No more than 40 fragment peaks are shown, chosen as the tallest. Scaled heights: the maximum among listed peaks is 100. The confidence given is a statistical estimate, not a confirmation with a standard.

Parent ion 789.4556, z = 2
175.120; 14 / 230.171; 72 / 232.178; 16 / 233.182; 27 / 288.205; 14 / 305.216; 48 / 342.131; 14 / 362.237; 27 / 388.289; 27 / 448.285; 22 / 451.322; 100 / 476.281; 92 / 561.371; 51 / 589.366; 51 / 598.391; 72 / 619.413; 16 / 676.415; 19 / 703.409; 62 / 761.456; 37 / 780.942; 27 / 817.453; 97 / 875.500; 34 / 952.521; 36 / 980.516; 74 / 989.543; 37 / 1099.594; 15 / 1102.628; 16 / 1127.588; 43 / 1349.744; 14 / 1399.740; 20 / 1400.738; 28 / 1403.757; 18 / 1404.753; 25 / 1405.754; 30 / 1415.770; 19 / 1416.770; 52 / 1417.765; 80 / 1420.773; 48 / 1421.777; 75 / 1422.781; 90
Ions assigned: [(305.216, "intact tag"), (362.237, "b1"), (448.285, "a2"), (451.322, "y1"), (476.281, "b2"), (561.371, "a3"), (589.366, "b3"), (598.391, "y2"), (703.409, "b4"), (761.456, "y3"), (780.942, "parent-NH3^2"), (817.453, "b5"), (875.500, "y4"), (952.521, "a6"), (980.516, "b6"), (989.543, "y5"), (1099.594, "a7"), (1102.628, "y6"), (1127.588, "b7")]
Leading candidate: [TMTpro]-GNINNYFK[TMTpro]
Certainty: 99%
Chemical formula: C60[13C]14H114N14[15N]4O19 | Calculated monoisotopic mass: 1576.8859 Da | Cleavages seen: 7 of 7 | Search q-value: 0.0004 | Protein match: Bromodomain PHD finger transcription factor (Bptf, A2A654) | Protein positions: 846-853 | Taxon: Mus musculus | Precursor neutral mass: 1576.897 Da | Residues the ladder does not order: none

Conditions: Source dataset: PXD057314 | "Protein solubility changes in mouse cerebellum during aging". Sample organism: Mus musculus. Sample details: run type: fraction series; material: cerebellum; fraction: 20. Enzymatic digestion was performed using trypsin. Spectra were recorded on Orbitrap Exploris 480 using HCD fragmentation.